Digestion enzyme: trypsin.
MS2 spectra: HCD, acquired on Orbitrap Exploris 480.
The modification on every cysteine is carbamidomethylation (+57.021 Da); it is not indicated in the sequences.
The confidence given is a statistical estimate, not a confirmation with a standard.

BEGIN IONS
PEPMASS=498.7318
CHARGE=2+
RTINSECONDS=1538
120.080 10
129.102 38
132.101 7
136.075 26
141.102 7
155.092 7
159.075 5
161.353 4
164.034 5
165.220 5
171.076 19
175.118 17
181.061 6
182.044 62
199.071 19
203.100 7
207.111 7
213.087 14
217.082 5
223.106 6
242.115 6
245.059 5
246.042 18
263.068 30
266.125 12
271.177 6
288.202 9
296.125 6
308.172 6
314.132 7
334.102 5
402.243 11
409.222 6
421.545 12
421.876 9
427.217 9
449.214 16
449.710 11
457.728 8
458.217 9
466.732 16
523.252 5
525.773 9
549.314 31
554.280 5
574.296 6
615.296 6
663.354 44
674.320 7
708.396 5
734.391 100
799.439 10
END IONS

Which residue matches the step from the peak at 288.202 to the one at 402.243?
That is a gap of 114.041, so it matches asparagine (N) (residue mass 114.043).

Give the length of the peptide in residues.
A total of 8 residues.

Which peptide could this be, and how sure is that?
DM[Oxidation]ANFNIR [99%]

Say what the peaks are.
175.118 -> y1; 288.202 -> y2; 402.243 -> y3; 549.314 -> y4; 663.354 -> y5; 734.391 -> y6; 263.068 -> b2; 334.102 -> b3; 271.177 -> y2-NH3; 199.071 -> b2-CH4SO; 245.059 -> b2-H2O; 466.732 -> parent-CH4SO++; 120.080 -> F immonium